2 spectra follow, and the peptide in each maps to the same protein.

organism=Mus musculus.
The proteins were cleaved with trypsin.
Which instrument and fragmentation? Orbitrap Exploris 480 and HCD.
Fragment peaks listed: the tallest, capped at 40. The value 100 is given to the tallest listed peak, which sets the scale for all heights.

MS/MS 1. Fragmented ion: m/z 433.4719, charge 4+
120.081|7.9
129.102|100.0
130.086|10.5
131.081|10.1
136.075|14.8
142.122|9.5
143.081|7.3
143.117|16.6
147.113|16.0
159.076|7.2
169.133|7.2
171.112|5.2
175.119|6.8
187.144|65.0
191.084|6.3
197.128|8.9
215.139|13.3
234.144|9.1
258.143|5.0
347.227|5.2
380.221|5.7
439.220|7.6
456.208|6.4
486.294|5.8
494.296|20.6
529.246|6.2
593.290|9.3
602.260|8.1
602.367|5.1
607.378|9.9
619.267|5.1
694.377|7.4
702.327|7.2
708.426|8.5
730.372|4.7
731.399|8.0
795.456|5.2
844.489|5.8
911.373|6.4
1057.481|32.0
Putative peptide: LTLSMKPDDKYYEK (99%)
Fragment matches:
120.081|7.9 n/a
129.102|100.0 y(1)-H2O
130.086|10.5 y(1)-NH3
131.081|10.1 n/a
136.075|14.8 immonium Y
142.122|9.5 n/a
143.081|7.3 n/a
143.117|16.6 n/a
147.113|16.0 y(1)
159.076|7.2 n/a
169.133|7.2 n/a
171.112|5.2 n/a
175.119|6.8 n/a
187.144|65.0 a(2)
191.084|6.3 n/a
197.128|8.9 b(2)-H2O
215.139|13.3 b(2)
234.144|9.1 n/a
258.143|5.0 y(2)-H2O
347.227|5.2 n/a
380.221|5.7 n/a
439.220|7.6 y(3)
456.208|6.4 internal KPDD
486.294|5.8 n/a
494.296|20.6 n/a
529.246|6.2 y(8) 2+
593.290|9.3 y(9) 2+
602.260|8.1 n/a
602.367|5.1 n/a
607.378|9.9 n/a
619.267|5.1 internal PDDKY
694.377|7.4 n/a
702.327|7.2 y(11) 2+
708.426|8.5 n/a
730.372|4.7 y(5)
731.399|8.0 n/a
795.456|5.2 n/a
844.489|5.8 n/a
911.373|6.4 n/a
1057.481|32.0 y(8)
Apparently also in the isolation window: ASTIFLSK, 2+, precursor 433.75. Ions: 159.076 -> b(2) | 234.144 -> y(2) | 347.227 -> y(3) | 494.296 -> y(4) | 607.378 -> y(5) | 708.426 -> y(6) | 795.456 -> y(7)

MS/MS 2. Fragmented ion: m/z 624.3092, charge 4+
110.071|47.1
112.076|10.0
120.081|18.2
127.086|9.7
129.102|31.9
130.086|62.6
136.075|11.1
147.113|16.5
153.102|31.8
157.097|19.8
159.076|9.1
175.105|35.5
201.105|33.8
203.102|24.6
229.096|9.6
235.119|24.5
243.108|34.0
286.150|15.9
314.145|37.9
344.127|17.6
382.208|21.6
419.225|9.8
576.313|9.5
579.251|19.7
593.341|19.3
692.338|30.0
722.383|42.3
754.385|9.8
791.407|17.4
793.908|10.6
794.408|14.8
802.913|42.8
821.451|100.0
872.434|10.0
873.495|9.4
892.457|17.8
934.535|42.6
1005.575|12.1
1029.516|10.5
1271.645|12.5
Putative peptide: TTPMDSTGVPHVLEHTVLC[Carbamidomethyl]GSQK (99%)
Fragment matches:
110.071|47.1 immonium H
112.076|10.0 n/a
120.081|18.2 n/a
127.086|9.7 n/a
129.102|31.9 y(1)-H2O
130.086|62.6 y(1)-NH3
136.075|11.1 n/a
147.113|16.5 y(1)
153.102|31.8 n/a
157.097|19.8 internal GV
159.076|9.1 internal TG
175.105|35.5 a(2)
201.105|33.8 n/a
203.102|24.6 b(2)
229.096|9.6 n/a
235.119|24.5 internal PH
243.108|34.0 n/a
286.150|15.9 n/a
314.145|37.9 n/a
344.127|17.6 internal PMD
382.208|21.6 n/a
419.225|9.8 y(4)
576.313|9.5 internal PHVLE
579.251|19.7 y(5)
593.341|19.3 n/a
692.338|30.0 y(6)
722.383|42.3 n/a
754.385|9.8 y(13) 2+
791.407|17.4 y(7)
793.908|10.6 y(14)-H2O 2+
794.408|14.8 y(14)-H2O 2+ M+1
802.913|42.8 y(14) 2+
821.451|100.0 n/a
872.434|10.0 n/a
873.495|9.4 n/a
892.457|17.8 y(8)
934.535|42.6 n/a
1005.575|12.1 n/a
1029.516|10.5 y(9)
1271.645|12.5 y(11)
Apparently also in the isolation window: AGNAIVEFATVR, 2+, precursor 624.34. Ions: 243.108 -> b(3) | 314.145 -> b(4) | 593.341 -> y(5) | 722.383 -> y(6) | 821.451 -> y(7) | 934.535 -> y(8) | 1005.575 -> y(9)

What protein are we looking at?
Presequence protease, mitochondrial (Pitrm1, Q8K411).

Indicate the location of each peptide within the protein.
TTPMDSTGVPHVLEHTVLCGSQK (94-116), LTLSMKPDDKYYEK (500-513).

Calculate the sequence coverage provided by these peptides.
37 of 1036 residues; coverage 4%.